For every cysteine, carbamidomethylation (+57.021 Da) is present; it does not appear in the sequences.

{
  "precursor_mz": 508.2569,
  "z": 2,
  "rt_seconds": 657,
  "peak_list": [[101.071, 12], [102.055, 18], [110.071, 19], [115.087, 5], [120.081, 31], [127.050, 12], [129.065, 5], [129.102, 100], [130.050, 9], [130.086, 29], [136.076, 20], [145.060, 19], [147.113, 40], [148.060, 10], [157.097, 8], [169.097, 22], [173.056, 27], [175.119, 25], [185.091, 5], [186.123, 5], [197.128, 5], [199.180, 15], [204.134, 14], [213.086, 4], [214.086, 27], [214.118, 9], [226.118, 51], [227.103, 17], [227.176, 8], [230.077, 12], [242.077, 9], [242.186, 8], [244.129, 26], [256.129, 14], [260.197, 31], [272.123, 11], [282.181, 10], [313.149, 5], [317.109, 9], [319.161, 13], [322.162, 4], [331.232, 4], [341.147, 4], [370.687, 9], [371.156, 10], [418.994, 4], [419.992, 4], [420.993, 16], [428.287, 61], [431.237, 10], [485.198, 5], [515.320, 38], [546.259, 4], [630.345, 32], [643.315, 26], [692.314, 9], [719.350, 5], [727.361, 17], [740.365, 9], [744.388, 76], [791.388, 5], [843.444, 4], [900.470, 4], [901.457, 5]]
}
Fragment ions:
y1-18 129.102
y1-17 130.086
a2 145.060
y1 147.113
b2 173.056
y2-18 242.186
a3 244.129
internal-SPA 256.129
y2 260.197
b3 272.123
internal-PAL 282.181
internal-NDS 317.109
y3 331.232
internal-DSPA 371.156
y4 428.287
y5 515.320
y6 630.345
y7-17 727.361
y7 744.388
y9 900.470
Best match: DGVNDSPALK
Assignment confidence: 99%
Mods: none; Theoretical neutral mass: 1014.4982 Da; Error: +1.0 ppm; Intensity explained: 52%; Backbone bonds with an ion: 9 of 9; Order not fixed by the main ion series: none

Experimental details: Species: Homo sapiens. Post-mortem brain tissue from a person with dementia was separated by ultracentrifugation into soluble and aggregated (amyloidal plaque) protein fractions to profile their proteomes and protein deamidation. Tryptic peptides of each preparation were fractionated by ERLIC and each fraction analysed by LC-MS/MS. Conditions of this sample: run type: fraction series; material: post-mortem brain tissue; clinical group: dementia; fraction: ERLIC fraction 18. Acquired with HCD fragmentation.